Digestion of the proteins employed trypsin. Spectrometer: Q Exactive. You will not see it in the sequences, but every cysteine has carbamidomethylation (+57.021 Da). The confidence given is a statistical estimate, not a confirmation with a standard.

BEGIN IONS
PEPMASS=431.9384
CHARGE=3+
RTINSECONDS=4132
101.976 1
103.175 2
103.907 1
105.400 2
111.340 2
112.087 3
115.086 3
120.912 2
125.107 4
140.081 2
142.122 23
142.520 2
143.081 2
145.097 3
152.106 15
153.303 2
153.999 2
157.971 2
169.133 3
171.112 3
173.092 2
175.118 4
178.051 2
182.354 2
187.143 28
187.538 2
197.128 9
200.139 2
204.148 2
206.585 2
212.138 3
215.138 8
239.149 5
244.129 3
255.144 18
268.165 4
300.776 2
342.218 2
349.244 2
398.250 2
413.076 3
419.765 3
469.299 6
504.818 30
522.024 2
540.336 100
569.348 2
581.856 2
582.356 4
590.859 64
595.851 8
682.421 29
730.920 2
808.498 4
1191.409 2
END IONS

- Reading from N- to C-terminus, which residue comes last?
  R, that is, arginine.

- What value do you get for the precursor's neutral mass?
  1292.793 Da. Working: subtract the proton mass 1.00728 from the m/z, then multiply by 3.

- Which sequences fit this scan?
  LTAAVRPLSLPR (high)

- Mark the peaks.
  175.118 y1, 682.421 y6, 419.765 y7++, 469.299 y8++, 504.818 y9++, 540.336 y10++, 590.859 y11++, 215.138 b2, 255.144 y2-NH3, 581.856 y11-H2O++, 197.128 b2-H2O, 268.165 b3-H2O, 187.143 a2, 115.086 AA-CO internal, 143.081 AA internal, 145.097 TA-CO internal, 171.112 AV internal, 173.092 TA internal, 244.129 TAA internal, 398.250 AAVR internal, 112.087 imm. R-NH3

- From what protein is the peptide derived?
  Putative equine mast cell protease-1 (Q70T74), residues 120 to 131.

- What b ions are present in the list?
  b2.

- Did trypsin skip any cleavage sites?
  No.

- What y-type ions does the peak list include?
  y1, y6, y7, y8, y9, y10 and y11.